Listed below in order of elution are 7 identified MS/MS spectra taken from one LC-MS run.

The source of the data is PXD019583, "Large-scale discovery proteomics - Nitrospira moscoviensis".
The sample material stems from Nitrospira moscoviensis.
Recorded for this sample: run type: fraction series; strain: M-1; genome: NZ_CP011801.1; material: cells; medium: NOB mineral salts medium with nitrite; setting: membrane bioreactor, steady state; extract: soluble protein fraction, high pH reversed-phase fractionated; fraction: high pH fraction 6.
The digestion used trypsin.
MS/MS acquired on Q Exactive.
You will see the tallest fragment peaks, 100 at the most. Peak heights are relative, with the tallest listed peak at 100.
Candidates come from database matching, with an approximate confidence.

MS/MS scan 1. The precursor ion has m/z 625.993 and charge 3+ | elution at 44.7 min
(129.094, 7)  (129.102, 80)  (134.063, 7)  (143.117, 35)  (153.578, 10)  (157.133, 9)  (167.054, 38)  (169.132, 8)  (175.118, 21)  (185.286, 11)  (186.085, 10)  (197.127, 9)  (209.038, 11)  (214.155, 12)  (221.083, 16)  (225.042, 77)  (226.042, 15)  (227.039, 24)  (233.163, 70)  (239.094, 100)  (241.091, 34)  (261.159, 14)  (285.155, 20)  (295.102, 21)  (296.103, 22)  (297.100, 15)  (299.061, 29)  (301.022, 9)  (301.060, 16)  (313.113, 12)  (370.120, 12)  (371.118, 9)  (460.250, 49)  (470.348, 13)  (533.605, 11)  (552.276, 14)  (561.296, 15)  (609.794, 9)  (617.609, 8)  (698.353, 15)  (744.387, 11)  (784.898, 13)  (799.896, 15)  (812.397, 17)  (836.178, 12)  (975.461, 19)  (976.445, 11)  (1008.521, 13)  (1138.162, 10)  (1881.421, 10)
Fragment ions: 175.118 (y1), 233.163 (a2), 261.159 (b2), 285.155 (internal-QGV), 460.250 (y4), 552.276 (y9(2+)), 561.296 (y5), 609.794 (y10(2+)), 698.353 (y6), 744.387 (y13(2+)), 799.896 (y14-NH3(2+)), 812.397 (y7), 975.461 (y8)
Putative IDs:
#1 FIQGVIDKYNHTPTSR | 99%

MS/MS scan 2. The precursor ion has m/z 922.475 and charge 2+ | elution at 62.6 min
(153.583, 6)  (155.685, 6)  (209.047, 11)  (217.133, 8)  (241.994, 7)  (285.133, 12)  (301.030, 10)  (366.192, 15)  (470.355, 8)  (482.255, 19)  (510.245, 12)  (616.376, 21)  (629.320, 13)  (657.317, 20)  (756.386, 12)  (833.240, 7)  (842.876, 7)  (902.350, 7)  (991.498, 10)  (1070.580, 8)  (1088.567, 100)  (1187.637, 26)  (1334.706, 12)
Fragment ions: 217.133 (a2), 285.133 (internal-HF), 482.255 (a4), 510.245 (b4), 616.376 (y6), 629.320 (a5), 657.317 (b5), 756.386 (b6), 1088.567 (y10), 1187.637 (y11), 1334.706 (y12)
Putative IDs:
#1 MLQHFVPPYDATVVAR | 90%

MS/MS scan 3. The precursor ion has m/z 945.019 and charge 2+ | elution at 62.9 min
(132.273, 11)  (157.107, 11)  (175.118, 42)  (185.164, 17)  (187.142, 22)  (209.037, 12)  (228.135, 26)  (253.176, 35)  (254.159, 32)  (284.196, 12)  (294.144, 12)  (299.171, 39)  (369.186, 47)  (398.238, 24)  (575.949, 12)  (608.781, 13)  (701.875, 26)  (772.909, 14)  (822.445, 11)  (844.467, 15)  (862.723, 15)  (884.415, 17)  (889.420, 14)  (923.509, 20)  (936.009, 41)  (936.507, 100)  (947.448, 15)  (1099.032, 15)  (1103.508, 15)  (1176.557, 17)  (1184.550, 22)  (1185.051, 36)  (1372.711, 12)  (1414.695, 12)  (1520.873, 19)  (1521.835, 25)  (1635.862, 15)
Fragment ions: 157.107 (y1-H2O), 175.118 (y1), 254.159 (b2), 369.186 (b3), 701.875 (b12(2+)), 772.909 (b14(2+)), 822.445 (b15(2+)), 936.009 (p-H2O(2+)), 936.507 (p-NH3(2+)), 1520.873 (y14), 1635.862 (y15)
Putative IDs:
#1 RPDLLQAEQTLHAAVAR | 90%

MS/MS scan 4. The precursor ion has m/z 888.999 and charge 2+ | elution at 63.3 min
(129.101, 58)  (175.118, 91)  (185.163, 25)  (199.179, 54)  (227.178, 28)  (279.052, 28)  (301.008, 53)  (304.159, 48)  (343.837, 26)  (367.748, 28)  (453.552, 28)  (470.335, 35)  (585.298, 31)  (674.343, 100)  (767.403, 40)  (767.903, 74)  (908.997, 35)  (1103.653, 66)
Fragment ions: 175.118 (y1), 199.179 (a2), 227.178 (b2), 304.159 (y2), 674.343 (y5), 767.403 (y13-NH3(2+)), 767.903 (y13-NH3(2+) 13C), 1103.653 (b10)
Putative IDs:
#1 LLPGQRPLLDQLEER | 90%

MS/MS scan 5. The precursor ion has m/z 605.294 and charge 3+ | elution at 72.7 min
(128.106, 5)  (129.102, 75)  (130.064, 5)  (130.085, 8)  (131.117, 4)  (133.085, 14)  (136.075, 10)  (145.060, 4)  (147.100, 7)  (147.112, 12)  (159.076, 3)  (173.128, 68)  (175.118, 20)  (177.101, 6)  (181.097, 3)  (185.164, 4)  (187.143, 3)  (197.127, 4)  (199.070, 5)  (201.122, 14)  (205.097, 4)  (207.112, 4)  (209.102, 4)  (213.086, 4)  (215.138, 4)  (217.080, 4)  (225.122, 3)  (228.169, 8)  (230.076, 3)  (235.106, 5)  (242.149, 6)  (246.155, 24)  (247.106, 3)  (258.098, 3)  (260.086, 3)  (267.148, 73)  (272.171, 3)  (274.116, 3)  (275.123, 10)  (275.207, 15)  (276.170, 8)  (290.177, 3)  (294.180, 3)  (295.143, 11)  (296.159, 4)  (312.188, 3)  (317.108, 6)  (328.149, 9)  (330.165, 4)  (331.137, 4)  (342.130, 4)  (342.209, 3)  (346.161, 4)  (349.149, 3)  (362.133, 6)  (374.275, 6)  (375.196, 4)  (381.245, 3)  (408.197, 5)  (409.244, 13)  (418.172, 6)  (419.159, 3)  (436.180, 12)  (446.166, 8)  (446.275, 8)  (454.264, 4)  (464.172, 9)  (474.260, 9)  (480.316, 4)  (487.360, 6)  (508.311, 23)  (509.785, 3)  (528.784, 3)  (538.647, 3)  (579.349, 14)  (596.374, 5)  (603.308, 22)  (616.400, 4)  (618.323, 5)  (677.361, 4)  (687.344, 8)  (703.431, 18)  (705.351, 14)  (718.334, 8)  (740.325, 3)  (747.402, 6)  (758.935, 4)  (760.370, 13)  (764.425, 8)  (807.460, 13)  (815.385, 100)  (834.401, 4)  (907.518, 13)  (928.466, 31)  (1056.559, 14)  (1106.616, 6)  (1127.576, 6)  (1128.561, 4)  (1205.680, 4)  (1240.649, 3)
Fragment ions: 175.118 (y1), 230.076 (internal-GDG), 246.155 (y2), 260.086 (internal-SGD), 267.148 (a2), 295.143 (b2), 317.108 (internal-SGDG), 342.130 (internal-PDE), 375.196 (y3), 408.197 (y7(2+)), 446.275 (internal-GFKL), 454.264 (internal-KLPD), 474.260 (y4), 528.784 (y9(2+)), 603.308 (y5), 718.334 (y6), 760.370 (y14(2+)), 815.385 (y7), 928.466 (y8), 1056.559 (y9)
Putative IDs:
#1 FFSGDGFKLPDEVEAR | 99%

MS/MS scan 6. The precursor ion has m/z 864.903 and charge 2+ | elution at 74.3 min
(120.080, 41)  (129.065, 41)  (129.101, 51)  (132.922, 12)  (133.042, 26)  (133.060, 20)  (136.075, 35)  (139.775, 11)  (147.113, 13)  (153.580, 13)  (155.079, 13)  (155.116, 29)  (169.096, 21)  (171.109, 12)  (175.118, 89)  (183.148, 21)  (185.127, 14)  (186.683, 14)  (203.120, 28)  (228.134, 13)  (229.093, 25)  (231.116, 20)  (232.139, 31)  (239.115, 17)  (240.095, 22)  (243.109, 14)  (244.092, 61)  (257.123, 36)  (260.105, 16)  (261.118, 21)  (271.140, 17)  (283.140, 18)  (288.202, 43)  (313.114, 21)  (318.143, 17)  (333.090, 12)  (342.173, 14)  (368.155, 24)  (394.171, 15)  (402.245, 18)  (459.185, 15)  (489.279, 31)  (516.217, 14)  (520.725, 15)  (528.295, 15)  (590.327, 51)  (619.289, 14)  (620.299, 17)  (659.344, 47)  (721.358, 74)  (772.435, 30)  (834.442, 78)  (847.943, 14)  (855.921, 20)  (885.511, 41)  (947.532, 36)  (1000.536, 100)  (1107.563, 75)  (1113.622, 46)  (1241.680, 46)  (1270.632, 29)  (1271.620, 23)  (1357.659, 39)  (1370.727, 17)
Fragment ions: 129.065 (b2), 133.042 (imm C(cam)), 136.075 (imm Y), 175.118 (y1), 228.134 (internal-GIG), 232.139 (y2), 244.092 (b3), 402.245 (y4), 459.185 (b5), 489.279 (y5), 590.327 (y6), 721.358 (y7), 834.442 (y8), 947.532 (y9), 1107.563 (y10), 1270.632 (y11), 1357.659 (y12)
Putative IDs:
#1 GADQSYC[+57.0215]LLMTSGIGR | 99%
Likely co-fragmented peptide: VMQQQIDLLNQELR/2 at m/z 864.45, with 231.116 (b2), 288.202 (y2), 659.344 (y5), 772.435 (y6), 885.511 (y7), 1000.536 (y8), 1113.622 (y9), 1241.680 (y10)

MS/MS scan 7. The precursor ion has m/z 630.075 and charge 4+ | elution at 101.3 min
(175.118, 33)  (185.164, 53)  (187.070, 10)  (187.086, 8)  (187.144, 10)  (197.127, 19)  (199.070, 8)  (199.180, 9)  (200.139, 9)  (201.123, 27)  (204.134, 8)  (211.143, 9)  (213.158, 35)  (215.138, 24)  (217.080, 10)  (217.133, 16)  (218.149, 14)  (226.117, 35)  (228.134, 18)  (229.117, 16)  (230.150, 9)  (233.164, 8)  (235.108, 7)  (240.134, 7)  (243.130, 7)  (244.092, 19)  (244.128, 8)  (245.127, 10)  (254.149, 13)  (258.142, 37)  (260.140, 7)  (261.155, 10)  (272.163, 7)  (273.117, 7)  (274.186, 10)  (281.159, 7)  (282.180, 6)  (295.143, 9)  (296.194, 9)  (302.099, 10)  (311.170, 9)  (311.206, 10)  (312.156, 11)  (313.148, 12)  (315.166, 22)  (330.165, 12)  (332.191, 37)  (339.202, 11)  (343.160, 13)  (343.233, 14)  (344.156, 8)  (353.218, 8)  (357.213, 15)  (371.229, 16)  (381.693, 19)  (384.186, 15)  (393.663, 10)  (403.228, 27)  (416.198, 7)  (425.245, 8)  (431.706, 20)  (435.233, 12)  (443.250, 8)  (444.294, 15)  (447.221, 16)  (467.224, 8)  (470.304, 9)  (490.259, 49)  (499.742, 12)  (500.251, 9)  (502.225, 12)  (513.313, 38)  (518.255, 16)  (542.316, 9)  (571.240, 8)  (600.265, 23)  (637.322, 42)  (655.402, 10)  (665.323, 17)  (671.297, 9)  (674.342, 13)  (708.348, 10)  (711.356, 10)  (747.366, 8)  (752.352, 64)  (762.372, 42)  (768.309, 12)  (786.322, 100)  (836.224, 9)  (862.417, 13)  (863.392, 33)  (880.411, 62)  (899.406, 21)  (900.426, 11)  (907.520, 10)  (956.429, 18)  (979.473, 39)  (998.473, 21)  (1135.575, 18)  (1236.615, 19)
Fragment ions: 200.139 (y2-H2O), 201.123 (y2-NH3), 218.149 (y2), 226.117 (internal-PAG), 240.134 (internal-APA), 258.142 (internal-TGV), 273.117 (internal-SAN), 311.206 (a4), 313.148 (internal-PAGS), 315.166 (y3-NH3), 332.191 (y3), 339.202 (b4), 343.160 (internal-VQD), 344.156 (internal-SANA), 357.213 (internal-TGVV), 371.229 (internal-VITG), 384.186 (internal-PAGSA), 403.228 (y4), 431.706 (y8-H2O(2+)), 490.259 (y5), 637.322 (y6), 752.352 (y7), 863.392 (y8-NH3), 880.411 (y8), 956.429 (b11), 979.473 (y9), 1135.575 (y11), 1236.615 (y12)
Putative IDs:
#1 VAPAGSATDADIVITGVVQDFSANAK | 90%